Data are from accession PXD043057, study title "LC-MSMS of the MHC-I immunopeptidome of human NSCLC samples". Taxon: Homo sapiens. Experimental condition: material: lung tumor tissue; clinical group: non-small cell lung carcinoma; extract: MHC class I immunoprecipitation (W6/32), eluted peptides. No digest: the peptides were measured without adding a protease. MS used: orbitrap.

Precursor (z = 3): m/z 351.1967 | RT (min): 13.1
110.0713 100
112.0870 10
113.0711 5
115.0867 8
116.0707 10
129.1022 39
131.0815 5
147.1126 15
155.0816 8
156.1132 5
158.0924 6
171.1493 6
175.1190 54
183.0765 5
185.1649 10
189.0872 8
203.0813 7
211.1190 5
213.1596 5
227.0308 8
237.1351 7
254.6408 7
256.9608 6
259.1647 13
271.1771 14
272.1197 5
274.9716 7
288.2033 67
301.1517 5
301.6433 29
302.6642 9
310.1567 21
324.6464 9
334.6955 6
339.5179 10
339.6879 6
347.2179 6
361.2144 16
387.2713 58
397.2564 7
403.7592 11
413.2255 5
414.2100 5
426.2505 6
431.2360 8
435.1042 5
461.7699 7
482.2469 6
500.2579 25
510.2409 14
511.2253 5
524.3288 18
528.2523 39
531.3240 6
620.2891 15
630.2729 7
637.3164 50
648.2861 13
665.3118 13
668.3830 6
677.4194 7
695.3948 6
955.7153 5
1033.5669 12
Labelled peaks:
- 110.0713: imm. H
- 288.2033: y2
- 387.2713: y3
- 175.1190: y1
- 637.3164: a6
- 528.2523: b5
- 500.2579: a5
- 524.3288: y4
- 271.1771: y2-17
- 510.2409: b5-18
- 665.3118: b6
- 648.2861: b6-17
- 185.1649: internal VI-28
- 112.0870: imm. R-17
- 324.6464: b6-17^2+
- 461.7699: y8^2+
- 237.1351: internal HV
- 158.0924: y1-17
- 339.6879: y6-17^2+
- 426.2505: y7^2+
- 695.3948: y6
- 213.1596: internal VI
- 511.2253: b5-17
- 414.2100: b4
- 183.0765: b2-18
Sequences that fit: {"EARGNHVIR": 0.99}
Molecular formula: C43H74N18O13
Cleavages seen: 8 of 8
Protein: Nucleoprotein TPR (TPR, P12270)
Location: 509-517
Species: Homo sapiens
Stretches of unproven order: none